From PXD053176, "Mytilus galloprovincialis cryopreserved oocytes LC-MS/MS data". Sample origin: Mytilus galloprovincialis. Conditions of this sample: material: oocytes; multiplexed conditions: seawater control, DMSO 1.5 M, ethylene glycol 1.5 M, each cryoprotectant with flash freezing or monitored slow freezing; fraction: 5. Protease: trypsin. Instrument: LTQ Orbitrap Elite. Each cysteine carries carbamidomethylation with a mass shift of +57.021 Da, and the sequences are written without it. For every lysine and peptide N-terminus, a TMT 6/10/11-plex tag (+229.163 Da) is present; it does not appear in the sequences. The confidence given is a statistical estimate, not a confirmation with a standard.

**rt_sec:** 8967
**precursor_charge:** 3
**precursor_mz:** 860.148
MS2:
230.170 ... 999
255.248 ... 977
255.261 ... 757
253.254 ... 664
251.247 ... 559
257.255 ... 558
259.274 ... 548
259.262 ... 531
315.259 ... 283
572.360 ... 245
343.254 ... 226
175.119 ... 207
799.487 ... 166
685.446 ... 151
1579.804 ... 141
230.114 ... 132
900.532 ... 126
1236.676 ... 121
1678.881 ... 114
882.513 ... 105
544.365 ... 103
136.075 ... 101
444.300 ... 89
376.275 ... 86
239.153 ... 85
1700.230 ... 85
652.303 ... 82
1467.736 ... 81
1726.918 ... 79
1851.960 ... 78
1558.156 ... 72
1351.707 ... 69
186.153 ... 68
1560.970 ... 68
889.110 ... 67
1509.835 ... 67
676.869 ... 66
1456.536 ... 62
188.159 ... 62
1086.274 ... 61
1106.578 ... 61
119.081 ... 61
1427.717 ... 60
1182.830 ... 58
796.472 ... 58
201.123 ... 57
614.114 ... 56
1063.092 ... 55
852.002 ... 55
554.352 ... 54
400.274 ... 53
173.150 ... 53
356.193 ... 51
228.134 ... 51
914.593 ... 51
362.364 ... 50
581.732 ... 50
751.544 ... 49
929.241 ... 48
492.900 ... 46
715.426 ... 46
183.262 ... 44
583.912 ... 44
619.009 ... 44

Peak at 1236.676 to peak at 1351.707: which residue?
Taking the difference yields 115.031, in agreement with aspartate (D), residue mass 115.027.

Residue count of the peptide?
Length: 18 residues.

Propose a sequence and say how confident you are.
ITQLNTVLDDLNKGQYER
Confidence in the match: 0.99

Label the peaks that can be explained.
m/z 230.170: tag ion
m/z 315.259: a1+
m/z 572.360: b3+
m/z 343.254: b1+
m/z 175.119: y1+
m/z 799.487: b5+
m/z 685.446: b4+
m/z 1579.804: y11+
m/z 900.532: b6+
m/z 1236.676: y8+
m/z 1678.881: y12+
m/z 882.513: b6-H2O+
m/z 544.365: a3+
m/z 136.075: Y immonium
m/z 444.300: b2+
m/z 652.303: y5+
m/z 1351.707: y9+
m/z 1106.578: y7-NH3+
m/z 554.352: b3-H2O+
m/z 356.193: int QLN

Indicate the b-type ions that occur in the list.
b1, b2, b3, b4, b5 and b6.

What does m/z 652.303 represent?
It is y5+ at m/z 652.303: the last 5 residues (GQYER), charge 1+.